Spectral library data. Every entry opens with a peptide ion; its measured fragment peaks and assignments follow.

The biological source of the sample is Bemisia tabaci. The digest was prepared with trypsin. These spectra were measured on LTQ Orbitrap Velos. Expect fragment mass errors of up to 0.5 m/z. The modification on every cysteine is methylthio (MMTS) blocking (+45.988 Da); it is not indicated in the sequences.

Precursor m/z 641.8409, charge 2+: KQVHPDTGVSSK
228.3; 2
237.1; 3
239.3; 3
240.3; 2
321.6; 7
338.4; 8
339.5; 5
348.5; 3
356.6; 8
365.6; 3
382.6; 2
458.4; 2
464.4; 6
465.3; 3
475.3; 9 b4-H2O
476.4; 8
477.3; 4
493.3; 50 b4
494.3; 8 b4 isotope
495.3; 5
496.4; 4
513.3; 6
514.3; 3
525.3; 2
560.0; 11
569.0; 82 b11++ or y11-H2O++
569.7; 14
578.1; 70 y6
579.3; 9
583.4; 2
606.3; 3
609.6; 2
615.0; 4
615.8; 3
623.4; 16
624.4; 30
625.3; 4
629.4; 3
633.1; 73 p-H2O++
633.7; 36 p-NH3++
693.4; 7 y7
705.4; 34 b6
706.4; 7 b6 isotope
741.4; 2
772.4; 6 y8-H2O
790.4; 100 y8
791.3; 31 y8 isotope
909.3; 8 y9-H2O
910.3; 2
927.4; 45 y9
928.4; 15 y9 isotope
962.3; 13 b9
963.4; 7 b9 isotope
1008.4; 2 y10-H2O
1026.4; 25 y10
1027.4; 14 y10 isotope
1031.3; 3 b10-H2O
1049.4; 7 b10
1050.4; 3 b10 isotope
1056.3; 2
1136.5; 3
1137.4; 5 y11-NH3
1154.4; 4 y11
1155.4; 3 y11 isotope
Est. probability: 99%